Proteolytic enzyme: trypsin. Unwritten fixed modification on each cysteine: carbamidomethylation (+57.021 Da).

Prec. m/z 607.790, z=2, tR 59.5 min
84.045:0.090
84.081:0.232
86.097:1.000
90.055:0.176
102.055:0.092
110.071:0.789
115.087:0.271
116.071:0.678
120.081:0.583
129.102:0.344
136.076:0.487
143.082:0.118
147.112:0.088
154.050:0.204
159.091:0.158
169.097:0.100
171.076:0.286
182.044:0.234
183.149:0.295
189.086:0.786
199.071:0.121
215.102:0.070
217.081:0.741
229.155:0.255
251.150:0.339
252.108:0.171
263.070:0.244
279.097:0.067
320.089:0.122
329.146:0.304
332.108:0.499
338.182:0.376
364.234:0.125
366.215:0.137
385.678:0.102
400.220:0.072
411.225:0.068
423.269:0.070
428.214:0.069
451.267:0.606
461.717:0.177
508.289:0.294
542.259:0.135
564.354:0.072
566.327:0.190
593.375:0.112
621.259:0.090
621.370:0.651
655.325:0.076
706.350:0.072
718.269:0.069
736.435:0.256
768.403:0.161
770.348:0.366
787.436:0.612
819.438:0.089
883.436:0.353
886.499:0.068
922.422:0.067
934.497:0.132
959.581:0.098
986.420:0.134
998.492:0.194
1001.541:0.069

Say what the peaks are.
84.045,Imm-E-H2O
86.097,Imm-L/I
102.055,Imm-E
110.071,Imm-H
116.071,y1
189.086,a2
199.071,b2-H2O
217.081,b2
229.155,y2
320.089,internal-DM(ox)G
332.108,b3
338.182,internal-SLH
364.234,internal-LHL
366.215,y3
451.267,internal-LSLH
566.327,y5
718.269,b7-H2O
736.435,y7
922.422,b9-CH4SO
934.497,y9-CH4SO
986.420,b9
998.492,y9

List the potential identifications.
* SEDM(ox)GLSLHLP - 99%
Another precursor seems to contribute: GGVDVPALEMVK (2+, m/z 607.82): y1 147.112, b4 329.146, b5 428.214, y7 787.436, y8 886.499